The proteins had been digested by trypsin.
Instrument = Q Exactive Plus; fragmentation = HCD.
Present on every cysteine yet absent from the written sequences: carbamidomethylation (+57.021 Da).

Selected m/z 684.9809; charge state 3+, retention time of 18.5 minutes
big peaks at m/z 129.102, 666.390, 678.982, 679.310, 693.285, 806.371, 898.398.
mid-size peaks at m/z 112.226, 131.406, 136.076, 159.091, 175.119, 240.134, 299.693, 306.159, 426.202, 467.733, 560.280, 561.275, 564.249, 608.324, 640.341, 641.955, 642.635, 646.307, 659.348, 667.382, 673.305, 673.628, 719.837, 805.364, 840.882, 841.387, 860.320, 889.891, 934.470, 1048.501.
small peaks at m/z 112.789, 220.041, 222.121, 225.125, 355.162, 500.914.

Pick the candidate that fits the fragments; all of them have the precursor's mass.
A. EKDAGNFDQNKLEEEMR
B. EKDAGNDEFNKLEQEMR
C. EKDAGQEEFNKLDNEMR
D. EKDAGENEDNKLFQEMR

Answer: A (EKDAGNFDQNKLEEEMR). Matches (b and y ions) = 13 for A, 6 for B, 5 for C and 5 for D.

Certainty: confident
Fragment assignments:
175.12 y1 +R
306.16 y2 +M
564.25 y4 +EE
693.29 y5 +E
806.37 y6 +L
934.47 y7 +K
467.73 y7^2+
1048.50 y8 +N
646.31 y10^2+ +DQ
719.84 y11^2+ +F
805.36 y13^2+ +GN
840.88 y14^2+ +A
898.40 y15^2+ +D
889.89 y15-NH3^2+
240.13 b2-H2O
355.16 b3-H2O
426.20 b4-H2O
678.98 prec-H2O^3+
679.31 prec-NH3^3+
841.39 y14^2+ iso1